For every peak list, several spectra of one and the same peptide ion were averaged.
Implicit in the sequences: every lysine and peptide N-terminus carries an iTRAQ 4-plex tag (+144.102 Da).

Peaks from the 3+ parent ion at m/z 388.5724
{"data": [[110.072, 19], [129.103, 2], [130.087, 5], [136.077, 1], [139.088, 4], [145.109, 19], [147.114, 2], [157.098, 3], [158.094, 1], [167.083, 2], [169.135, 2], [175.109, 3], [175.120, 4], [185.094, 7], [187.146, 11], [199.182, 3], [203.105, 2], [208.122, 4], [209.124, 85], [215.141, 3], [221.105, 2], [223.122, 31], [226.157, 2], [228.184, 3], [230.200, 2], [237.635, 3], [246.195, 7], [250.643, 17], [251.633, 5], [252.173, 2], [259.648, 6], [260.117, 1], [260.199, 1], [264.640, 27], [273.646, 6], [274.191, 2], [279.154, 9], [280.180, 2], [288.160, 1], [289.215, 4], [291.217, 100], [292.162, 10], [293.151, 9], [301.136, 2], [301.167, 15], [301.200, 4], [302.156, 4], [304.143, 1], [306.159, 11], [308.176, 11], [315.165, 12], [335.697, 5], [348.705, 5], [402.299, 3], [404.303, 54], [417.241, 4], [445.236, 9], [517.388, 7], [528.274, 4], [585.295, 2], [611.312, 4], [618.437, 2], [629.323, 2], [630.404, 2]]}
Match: YHTTIIK (99%)
Calculated monoisotopic mass: 1162.6954 Da; Explained intensity: 57%; Species: Plasmodium falciparum; Order not shown by the fragments: none
Ion assignments: 110.072 (imm H), 136.077 (imm Y), 145.109 (cleaved tag), 175.109 (int. TT-CO), 185.094 (int. TT-H2O), 187.146 (int. TI-CO), 203.105 (int. TT), 215.141 (int. TI), 223.122 (b2^2), 264.640 (b3-H2O^2), 273.646 (b3^2), 274.191 (y1-NH3), 280.180 (a1), 291.217 (y1), 308.176 (b1), 315.165 (b4-H2O^2), 404.303 (y2), 417.241 (a2), 445.236 (b2), 517.388 (y3), 528.274 (b3-H2O), 618.437 (y4), 629.323 (b4-H2O)

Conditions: Biological source: Plasmodium falciparum. Fragmentation mode: HCD.